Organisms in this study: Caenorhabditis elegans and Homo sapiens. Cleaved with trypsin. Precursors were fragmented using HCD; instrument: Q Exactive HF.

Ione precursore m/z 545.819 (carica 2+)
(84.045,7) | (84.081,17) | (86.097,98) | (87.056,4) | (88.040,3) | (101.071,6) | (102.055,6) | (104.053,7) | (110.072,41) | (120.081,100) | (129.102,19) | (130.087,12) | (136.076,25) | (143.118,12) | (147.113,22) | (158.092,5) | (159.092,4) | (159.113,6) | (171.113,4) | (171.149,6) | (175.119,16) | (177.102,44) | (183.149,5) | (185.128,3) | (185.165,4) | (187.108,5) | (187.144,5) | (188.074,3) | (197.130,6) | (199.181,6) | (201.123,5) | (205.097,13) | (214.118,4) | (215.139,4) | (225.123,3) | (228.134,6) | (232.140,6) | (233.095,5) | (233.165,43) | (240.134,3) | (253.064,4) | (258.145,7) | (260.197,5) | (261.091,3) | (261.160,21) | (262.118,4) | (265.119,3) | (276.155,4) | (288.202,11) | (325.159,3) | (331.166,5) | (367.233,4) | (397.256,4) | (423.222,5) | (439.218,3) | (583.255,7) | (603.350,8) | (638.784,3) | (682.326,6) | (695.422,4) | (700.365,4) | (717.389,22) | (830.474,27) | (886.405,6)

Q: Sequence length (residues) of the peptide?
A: Residue count: 9.

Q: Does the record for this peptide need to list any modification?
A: None to report.

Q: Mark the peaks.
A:
y1 +R	175.12
y2 +L	288.20
y5 +SVE	603.35
y6 +N	717.39
y7 +I	830.47
b2 +FL	261.16
y1-NH3	158.09
y6-NH3	700.37
a2	233.17
int SV-CO	159.11
int SV	187.11
int IN	228.13
imm. E-H2O	84.05
imm. L/I	86.10
imm. N	87.06
imm. E	102.06
imm. F	120.08

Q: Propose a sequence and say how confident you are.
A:
* FLINSVELR | 0.99

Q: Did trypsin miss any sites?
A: None present.